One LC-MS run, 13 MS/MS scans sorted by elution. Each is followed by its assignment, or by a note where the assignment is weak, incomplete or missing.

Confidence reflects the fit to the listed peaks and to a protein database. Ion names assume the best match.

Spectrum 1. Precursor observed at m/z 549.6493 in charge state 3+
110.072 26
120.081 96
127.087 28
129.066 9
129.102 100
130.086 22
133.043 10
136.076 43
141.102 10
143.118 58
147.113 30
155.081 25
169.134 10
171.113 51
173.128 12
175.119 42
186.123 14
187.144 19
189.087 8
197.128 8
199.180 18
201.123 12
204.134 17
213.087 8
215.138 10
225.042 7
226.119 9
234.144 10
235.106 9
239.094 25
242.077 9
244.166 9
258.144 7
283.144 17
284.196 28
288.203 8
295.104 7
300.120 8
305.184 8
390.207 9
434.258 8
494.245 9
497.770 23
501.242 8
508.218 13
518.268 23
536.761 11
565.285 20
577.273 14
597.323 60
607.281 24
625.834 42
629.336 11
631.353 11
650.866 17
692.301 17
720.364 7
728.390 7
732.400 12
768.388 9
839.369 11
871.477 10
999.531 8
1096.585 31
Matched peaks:
175.119  y1
629.336  y6
871.477  y8
999.531  y10
1096.585  y11
597.323  y12^2
625.834  y13^2
171.113  b2
284.196  b3
143.118  a2
226.119  internal PGA
Leading candidate: AVLLGPPGAGK[+57.0215]GTQAPR
Probability: 70%
Could also be: anything else [30%]
Measured neutral mass: 1645.926 Da

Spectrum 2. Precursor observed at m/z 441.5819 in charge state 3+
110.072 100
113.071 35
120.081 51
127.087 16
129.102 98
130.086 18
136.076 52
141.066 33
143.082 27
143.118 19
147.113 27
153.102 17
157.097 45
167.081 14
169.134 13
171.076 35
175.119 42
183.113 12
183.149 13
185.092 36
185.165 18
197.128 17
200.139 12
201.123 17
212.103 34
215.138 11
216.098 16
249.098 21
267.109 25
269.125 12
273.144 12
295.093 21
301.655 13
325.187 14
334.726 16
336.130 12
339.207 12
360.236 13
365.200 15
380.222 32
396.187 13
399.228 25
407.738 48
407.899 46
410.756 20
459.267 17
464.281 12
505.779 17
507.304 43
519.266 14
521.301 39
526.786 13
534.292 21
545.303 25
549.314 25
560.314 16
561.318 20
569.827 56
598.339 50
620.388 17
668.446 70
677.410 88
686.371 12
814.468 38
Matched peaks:
147.113  y1
360.236  y3
507.304  y4
620.388  y5
677.410  y6
339.207  y6^2
814.468  y7
407.738  y7^2
464.281  y8^2
521.301  y9^2
569.827  y10^2
380.222  y10^3
598.339  y11^2
185.092  b2
396.187  b4
129.102  y1-H2O
130.086  y1-NH3
399.228  y7-NH3^2
561.318  y10-NH3^2
167.081  b2-H2O
157.097  a2
212.103  internal PN
269.125  internal GPN
325.187  internal PNL
519.266  internal PNLHG
110.072  Imm-H
120.081  Imm-F
Leading candidate: [+26.0157]-TGPNLHGLFGRK
Probability: 85%
Could also be: anything else [15%]
Mods: an acetaldehyde adduct on the N-terminus
Bonds covered: 10 of 11
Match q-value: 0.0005
Measured neutral mass: 1321.724 Da

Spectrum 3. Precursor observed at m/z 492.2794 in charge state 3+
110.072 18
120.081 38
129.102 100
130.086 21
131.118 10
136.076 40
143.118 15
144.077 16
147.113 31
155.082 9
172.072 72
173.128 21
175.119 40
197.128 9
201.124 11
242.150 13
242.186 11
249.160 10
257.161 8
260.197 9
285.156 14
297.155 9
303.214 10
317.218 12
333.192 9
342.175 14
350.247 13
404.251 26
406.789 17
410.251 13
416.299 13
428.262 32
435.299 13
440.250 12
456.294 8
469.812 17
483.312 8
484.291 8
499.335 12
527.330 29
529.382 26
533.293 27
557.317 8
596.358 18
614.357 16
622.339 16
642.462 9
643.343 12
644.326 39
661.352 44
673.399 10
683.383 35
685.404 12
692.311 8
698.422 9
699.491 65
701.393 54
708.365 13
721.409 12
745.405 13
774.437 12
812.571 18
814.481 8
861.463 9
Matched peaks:
147.113  y1
260.197  y2
317.218  y3
404.251  y4
533.293  y5
661.352  y6
774.437  y7
861.463  y8
428.262  b3
527.330  b4
614.357  b5
701.393  b6
814.481  b7
129.102  y1-H2O
130.086  y1-NH3
242.186  y2-H2O
643.343  y6-H2O
644.326  y6-NH3
410.251  b3-H2O
683.383  b6-H2O
499.335  a4
673.399  a6
Leading candidate: [+57.0215]-RLTVSSLQESGLK
Probability: 70%
Could also be: anything else [30%]
Measured neutral mass: 1473.816 Da

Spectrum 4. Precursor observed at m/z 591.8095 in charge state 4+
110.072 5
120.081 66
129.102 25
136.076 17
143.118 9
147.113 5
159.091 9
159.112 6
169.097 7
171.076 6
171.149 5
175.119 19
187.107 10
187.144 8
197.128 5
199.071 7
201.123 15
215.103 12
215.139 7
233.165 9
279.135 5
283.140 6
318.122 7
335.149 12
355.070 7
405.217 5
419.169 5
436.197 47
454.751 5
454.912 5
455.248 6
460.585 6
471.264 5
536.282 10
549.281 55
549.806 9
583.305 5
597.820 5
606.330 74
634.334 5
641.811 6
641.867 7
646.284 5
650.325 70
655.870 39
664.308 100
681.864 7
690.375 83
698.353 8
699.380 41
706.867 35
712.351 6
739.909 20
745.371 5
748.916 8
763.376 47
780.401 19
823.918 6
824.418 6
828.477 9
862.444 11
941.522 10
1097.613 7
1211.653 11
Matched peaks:
175.119  y1
335.149  y2
436.197  y3
549.281  y4
664.308  y5
763.376  y6
862.444  y7
698.353  y18^3
215.139  b2
318.122  y2-NH3
419.169  y3-NH3
745.371  y6-H2O
197.128  b2-H2O
650.325  b12-NH3^2
187.144  a2
159.112  internal VS-CO
169.097  internal VS-H2O
187.107  internal VS
215.103  internal VD
120.081  Imm-F
Leading candidate: LTGM[+57.0215]AFRVPTANVSVVDLTC[+57.0215]R
Probability: 20%
Could also be: [+57.0215]-LTGMAFRVPTANVSVVDLTC[+57.0215]R [15%]; anything else [65%]
Too few site-determining ions to place the modification firmly.
Measured neutral mass: 2363.209 Da

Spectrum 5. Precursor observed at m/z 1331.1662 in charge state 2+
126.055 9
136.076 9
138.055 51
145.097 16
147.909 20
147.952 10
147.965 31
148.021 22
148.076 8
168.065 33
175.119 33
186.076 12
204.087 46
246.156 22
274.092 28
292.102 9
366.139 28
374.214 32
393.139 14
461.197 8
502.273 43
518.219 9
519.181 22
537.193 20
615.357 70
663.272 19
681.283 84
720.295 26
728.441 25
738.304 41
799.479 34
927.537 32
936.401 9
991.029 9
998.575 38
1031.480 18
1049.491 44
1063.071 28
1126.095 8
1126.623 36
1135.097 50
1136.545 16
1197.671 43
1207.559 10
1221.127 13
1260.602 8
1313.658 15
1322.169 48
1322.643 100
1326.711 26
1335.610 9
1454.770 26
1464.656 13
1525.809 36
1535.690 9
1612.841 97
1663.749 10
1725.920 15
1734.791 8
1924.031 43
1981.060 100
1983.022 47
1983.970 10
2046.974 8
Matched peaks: no assignments
Leading candidate: unassigned
Measured neutral mass: 2660.318 Da

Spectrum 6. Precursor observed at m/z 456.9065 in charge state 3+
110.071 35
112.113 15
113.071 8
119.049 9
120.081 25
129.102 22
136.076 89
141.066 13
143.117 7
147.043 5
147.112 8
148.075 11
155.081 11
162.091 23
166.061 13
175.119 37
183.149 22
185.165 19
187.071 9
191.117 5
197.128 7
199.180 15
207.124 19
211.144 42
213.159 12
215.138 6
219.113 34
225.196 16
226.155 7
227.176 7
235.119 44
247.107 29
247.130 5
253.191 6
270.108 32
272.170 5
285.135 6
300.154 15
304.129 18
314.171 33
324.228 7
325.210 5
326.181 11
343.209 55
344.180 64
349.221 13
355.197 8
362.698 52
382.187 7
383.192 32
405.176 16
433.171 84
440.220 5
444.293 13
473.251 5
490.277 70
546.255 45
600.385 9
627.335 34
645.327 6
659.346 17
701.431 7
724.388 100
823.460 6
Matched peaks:
175.119  y1
343.209  y3
490.277  y4
627.335  y5
314.171  y5^2
724.388  y6
362.698  y6^2
823.460  y7
247.107  b2
304.129  b3
433.171  b4
546.255  b5
645.327  b6
440.220  b8^2
326.181  y3-NH3
473.251  y4-NH3
162.091  a1
219.113  a2
405.176  a4
185.165  internal LV-CO
187.071  internal GE
197.128  internal VP
207.124  internal PH-CO
213.159  internal LV
235.119  internal PH
285.135  internal HF
300.154  internal GEL
382.187  internal PHF
110.071  Imm-H
120.081  Imm-F
136.076  Imm-Y
Leading candidate: [+26.0157]-YGGELVPHFPAR
Probability: 90%
Could also be: none found
Mods: an acetaldehyde adduct on the N-terminus
Bonds covered: 9 of 11
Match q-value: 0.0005
Protein: Filamin-B (FLNB, O75369)
Location: 1208-1219
Measured neutral mass: 1367.698 Da

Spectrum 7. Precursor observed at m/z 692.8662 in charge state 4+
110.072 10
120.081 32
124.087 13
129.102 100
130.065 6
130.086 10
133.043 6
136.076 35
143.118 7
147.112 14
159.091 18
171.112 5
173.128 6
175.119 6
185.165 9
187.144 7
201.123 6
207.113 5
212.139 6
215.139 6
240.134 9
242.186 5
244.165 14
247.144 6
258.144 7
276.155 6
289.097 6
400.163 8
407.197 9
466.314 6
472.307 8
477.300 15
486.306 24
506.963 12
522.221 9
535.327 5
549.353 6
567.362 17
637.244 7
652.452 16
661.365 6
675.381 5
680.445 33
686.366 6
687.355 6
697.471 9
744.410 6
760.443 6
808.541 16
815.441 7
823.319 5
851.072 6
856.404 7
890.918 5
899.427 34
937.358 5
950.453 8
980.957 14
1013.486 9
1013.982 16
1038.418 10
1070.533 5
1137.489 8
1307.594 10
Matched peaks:
147.112  y1
276.155  y2
407.197  y3
522.221  y4
637.244  y5
823.319  y6
1038.418  y8
899.427  y15^2
980.957  y16^2
466.314  b4
567.362  b5
680.445  b6
808.541  b7
486.306  b8^2
129.102  y1-H2O
130.086  y1-NH3
258.144  y2-H2O
890.918  y15-NH3^2
549.353  b5-H2O
477.300  b8-H2O^2
652.452  a6
143.118  internal GI-CO
171.112  internal GI
187.144  internal LT-CO
215.139  internal LT
242.186  internal LK
110.072  Imm-H
136.076  Imm-Y
159.091  Imm-W
Leading candidate: [+26.0157]-RGILTLKYPIEHGIITNWDDMEK
Probability: 80%
Could also be: anything else [20%]
Measured neutral mass: 2767.436 Da

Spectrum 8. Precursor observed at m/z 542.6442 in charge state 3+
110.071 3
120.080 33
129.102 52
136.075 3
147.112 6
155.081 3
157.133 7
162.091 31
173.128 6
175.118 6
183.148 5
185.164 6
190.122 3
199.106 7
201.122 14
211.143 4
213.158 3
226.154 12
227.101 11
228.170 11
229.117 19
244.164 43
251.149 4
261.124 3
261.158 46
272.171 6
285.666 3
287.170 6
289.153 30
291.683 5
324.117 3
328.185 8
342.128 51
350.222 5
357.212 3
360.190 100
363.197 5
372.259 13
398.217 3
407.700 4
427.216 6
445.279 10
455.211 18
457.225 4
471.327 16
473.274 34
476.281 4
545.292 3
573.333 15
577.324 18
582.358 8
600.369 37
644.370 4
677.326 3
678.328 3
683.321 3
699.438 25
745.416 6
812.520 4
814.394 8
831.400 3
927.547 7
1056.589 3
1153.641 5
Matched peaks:
147.112  y1
244.164  y2
372.259  y3
471.327  y4
600.369  y5
699.438  y6
350.222  y6^2
812.520  y7
927.547  y8
1056.589  y9
1153.641  y10
577.324  y10^2
289.153  b2
360.190  b3
473.274  b4
814.394  b7
129.102  y1-H2O
226.154  y2-H2O
582.358  y5-H2O
291.683  y5-H2O^2
261.158  a2
445.279  a4
183.148  internal LP-CO
185.164  internal LV-CO
199.106  internal PE-CO
201.122  internal DL-CO
211.143  internal LP
213.158  internal LV
227.101  internal PE
228.170  internal VK
229.117  internal DL
324.117  internal PED-H2O
328.185  internal DLV
342.128  internal PED
357.212  internal EVK
455.211  internal LPED
457.225  internal EDLV
683.321  internal PEDLVE
136.075  Imm-Y
Leading candidate: [+26.0157]-VYALPEDLVEVKPK
Probability: 90%
Could also be: none found
Mods: an acetaldehyde adduct on the N-terminus
Bonds covered: 12 of 13
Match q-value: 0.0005
Protein: Plastin-3 (PLS3, P13797)
Location: 600-613
Measured neutral mass: 1624.911 Da

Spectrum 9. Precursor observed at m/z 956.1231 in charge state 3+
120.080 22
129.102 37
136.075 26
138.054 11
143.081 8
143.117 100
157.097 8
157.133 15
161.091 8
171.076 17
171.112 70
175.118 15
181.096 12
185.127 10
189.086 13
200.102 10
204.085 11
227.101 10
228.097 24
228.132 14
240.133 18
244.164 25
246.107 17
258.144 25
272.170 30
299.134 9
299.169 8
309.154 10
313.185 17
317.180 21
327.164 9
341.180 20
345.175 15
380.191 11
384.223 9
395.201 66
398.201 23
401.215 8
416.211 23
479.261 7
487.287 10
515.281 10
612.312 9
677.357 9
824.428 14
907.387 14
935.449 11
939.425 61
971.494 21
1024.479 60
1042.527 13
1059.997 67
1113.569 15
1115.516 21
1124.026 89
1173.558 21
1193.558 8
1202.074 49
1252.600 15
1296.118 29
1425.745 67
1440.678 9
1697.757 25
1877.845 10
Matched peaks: no assignments
Leading candidate: no reliable match
Measured neutral mass: 2865.347 Da

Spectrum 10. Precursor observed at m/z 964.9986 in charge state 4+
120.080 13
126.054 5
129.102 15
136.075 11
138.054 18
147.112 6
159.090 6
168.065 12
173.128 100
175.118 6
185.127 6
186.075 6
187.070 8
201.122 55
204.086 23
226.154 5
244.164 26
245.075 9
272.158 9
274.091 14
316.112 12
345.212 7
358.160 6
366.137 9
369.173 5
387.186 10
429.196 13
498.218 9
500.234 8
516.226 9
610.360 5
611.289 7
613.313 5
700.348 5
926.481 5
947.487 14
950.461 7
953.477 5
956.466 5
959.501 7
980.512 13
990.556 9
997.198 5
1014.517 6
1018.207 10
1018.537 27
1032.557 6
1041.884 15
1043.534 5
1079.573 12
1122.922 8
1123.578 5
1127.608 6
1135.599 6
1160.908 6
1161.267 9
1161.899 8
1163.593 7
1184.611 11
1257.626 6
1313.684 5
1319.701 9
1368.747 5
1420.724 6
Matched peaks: no assignments
Leading candidate: none found
Measured neutral mass: 3855.965 Da

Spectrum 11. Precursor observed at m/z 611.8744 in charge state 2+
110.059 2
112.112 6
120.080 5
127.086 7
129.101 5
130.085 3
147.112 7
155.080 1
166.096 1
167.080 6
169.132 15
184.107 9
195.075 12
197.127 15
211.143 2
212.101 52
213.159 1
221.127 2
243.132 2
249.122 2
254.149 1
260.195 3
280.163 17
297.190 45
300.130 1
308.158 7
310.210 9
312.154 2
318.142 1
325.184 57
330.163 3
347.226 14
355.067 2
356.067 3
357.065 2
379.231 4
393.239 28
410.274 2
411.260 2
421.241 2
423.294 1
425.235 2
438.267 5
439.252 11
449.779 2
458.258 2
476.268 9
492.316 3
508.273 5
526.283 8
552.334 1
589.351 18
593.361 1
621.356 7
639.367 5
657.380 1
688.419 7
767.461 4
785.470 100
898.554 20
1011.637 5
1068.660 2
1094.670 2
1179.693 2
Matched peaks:
147.112  y1
260.195  y2
347.226  y3
476.268  y4
589.351  y5
688.419  y6
785.470  y7
393.239  y7^2
898.554  y8
449.779  y8^2
1011.637  y9
1068.660  y10
155.080  b1
212.101  b2
325.184  b3
438.267  b4
129.101  y1-H2O
130.085  y1-NH3
458.258  y4-H2O
767.461  y7-H2O
195.075  b2-NH3
308.158  b3-NH3
421.241  b4-NH3
127.086  a1
184.107  a2
297.190  a3
410.274  a4
169.132  internal PV-CO
197.127  internal PV
211.143  internal LP
213.159  internal VL
243.132  internal LE
310.210  internal LPV
312.154  internal LES-H2O
330.163  internal LES
423.294  internal LLPV
439.252  internal PVLE
526.283  internal PVLES
639.367  internal PVLESL
Leading candidate: [+26.0157]-QGLLPVLESLK
Probability: 90%
Could also be: none found
Mods: an acetaldehyde adduct on the N-terminus
Bonds covered: 10 of 10
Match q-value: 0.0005
Protein: Apolipoprotein A-I (APOA1, P15497)
Location: 238-248
Measured neutral mass: 1221.734 Da

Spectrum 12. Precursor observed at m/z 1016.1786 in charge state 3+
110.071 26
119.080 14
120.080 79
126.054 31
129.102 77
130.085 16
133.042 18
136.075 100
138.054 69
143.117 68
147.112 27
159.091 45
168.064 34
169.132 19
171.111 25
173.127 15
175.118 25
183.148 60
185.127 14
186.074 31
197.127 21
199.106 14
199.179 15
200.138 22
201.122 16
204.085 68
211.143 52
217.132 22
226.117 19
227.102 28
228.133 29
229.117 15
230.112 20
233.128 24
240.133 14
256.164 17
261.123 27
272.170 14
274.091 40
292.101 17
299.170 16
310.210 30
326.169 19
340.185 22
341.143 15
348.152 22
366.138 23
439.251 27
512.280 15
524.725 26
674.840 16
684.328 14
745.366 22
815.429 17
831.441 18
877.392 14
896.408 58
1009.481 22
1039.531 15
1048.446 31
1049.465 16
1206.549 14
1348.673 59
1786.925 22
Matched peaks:
147.112  y1
512.280  y4
684.328  y6
896.408  y8
1009.481  y9
1348.673  y12
674.840  y12^2
1786.925  y16
261.123  b2
348.152  b3
877.392  b7
1048.446  b9
129.102  y1-H2O
130.085  y1-NH3
233.128  a2
310.210  internal IVP
326.169  internal VEP
340.185  internal PEI
439.251  internal PIVE
110.071  Imm-H
133.042  Imm-C(cam)
136.075  Imm-Y
Leading candidate: [+26.0157]-YASIC[+57.0215]QQNGIVPIVEPEILPDGDHDLK
Probability: 40%
Could also be: anything else [60%]
Measured neutral mass: 3045.514 Da

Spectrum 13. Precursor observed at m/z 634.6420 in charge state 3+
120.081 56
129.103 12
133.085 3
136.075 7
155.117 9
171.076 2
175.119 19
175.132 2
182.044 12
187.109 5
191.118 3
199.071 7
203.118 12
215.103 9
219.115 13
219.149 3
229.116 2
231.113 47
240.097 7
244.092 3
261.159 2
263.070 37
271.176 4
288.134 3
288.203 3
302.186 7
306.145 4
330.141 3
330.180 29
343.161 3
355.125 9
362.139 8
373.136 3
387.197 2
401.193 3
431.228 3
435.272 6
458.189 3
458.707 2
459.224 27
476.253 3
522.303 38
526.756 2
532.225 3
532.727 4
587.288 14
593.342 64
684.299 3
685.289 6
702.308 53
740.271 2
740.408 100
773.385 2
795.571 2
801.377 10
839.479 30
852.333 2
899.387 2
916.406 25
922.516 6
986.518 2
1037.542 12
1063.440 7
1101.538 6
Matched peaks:
175.119  y1
288.203  y2
435.272  y3
522.303  y4
593.342  y5
740.408  y6
839.479  y7
986.518  y8
1101.538  y9
231.113  b2
330.180  b3
459.224  b4
587.288  b5
702.308  b6
801.377  b7
916.406  b8
1063.440  b9
271.176  y2-NH3
922.516  y8-CH4SO
1037.542  y9-CH4SO
684.299  b6-H2O
685.289  b6-NH3
899.387  b8-NH3
203.118  a2
302.186  a3
431.228  a4
773.385  a7
187.109  internal DV-CO
191.118  internal FA-CO
215.103  internal DV
219.115  internal FA
244.092  internal QD
261.159  internal FI
263.070  internal DM[+15.9949]
288.134  internal FAS-H2O
306.145  internal FAS
343.161  internal QDV
355.125  internal EQD-H2O
362.139  internal VDM[+15.9949]
373.136  internal EQD
458.189  internal QDVD
120.081  Imm-F
Leading candidate: [+26.0157]-FGVEQDVDM[+15.9949]VFASFIR
Probability: 85%
Could also be: anything else [15%]
Mods: an acetaldehyde adduct on the N-terminus and oxidation on M9
Bonds covered: 14 of 15
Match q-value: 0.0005
Protein: Pyruvate kinase PKM (PKM, P14618)
Location: 231-246
Measured neutral mass: 1900.904 Da

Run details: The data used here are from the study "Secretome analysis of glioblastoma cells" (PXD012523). Source organism: Homo sapiens. The study asks which proteins glioblastoma cells secrete under hypoxia in a PERK-dependent way. Conditioned serum-free media from LN308 cells were collected after 72 h under hypoxia or normoxia, with or without the PERK inhibitor GSK2606414, and analysed by label-free shotgun proteomics. Sample conditions: strain: LN308 glioblastoma cell line; material: conditioned medium (secretome); medium: serum-free DMEM; extract: ethanol-precipitated proteins, tryptic digest. Proteins were subjected to digestion with trypsin. Note that the data were acquired on Q Exactive with HCD fragmentation.